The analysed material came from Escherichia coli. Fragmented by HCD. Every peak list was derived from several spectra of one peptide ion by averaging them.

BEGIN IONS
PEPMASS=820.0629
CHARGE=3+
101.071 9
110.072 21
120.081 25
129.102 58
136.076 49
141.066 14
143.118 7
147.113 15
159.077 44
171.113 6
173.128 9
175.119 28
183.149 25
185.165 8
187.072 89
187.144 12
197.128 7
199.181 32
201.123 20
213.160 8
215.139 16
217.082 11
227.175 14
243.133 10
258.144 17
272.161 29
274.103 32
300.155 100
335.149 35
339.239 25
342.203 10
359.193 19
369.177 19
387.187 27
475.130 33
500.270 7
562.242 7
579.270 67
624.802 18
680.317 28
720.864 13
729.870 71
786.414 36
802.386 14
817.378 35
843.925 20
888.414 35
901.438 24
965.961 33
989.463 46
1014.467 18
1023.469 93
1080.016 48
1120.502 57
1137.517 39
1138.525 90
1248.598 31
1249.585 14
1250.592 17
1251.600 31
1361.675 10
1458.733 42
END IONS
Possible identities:
- GEIIDEDDLPIKMTAHTPC(cam)FR | secure
Modified residues: carbamidomethylation on C19 | Formula: C106H168N28O35S2 | Explained intensity: 68% | Protein: Serine--tRNA ligase (serS, P0A8L1) | Stretches of unproven order: G1-E2, P18-F20
Labelled peaks:
ion	m/z
Imm-H	110.072
Imm-F	120.081
a2+	159.077
y1+	175.119
b2+	187.072
II-CO internal	199.181
EI-CO internal	215.139
II internal	227.175
EI internal	243.133
a3+	272.161
b3+	300.155
PIK internal	339.239
IID internal	342.203
DEDD internal	475.130
y4-NH3+	562.242
y4+	579.270
y10++	624.802
y5+	680.317
y12-H2O++	720.864
y12++	729.870
y13++	786.414
y6+	817.378
y14++	843.925
y7+	888.414
y15++	901.438
y16++	965.961
y8+	989.463
y17-H2O++	1014.467
y17++	1023.469
y18++	1080.016
y9+	1120.502
y10+	1248.598
y10+ iso1	1249.585
y10+ iso2	1250.592
y11+	1361.675
y12+	1458.733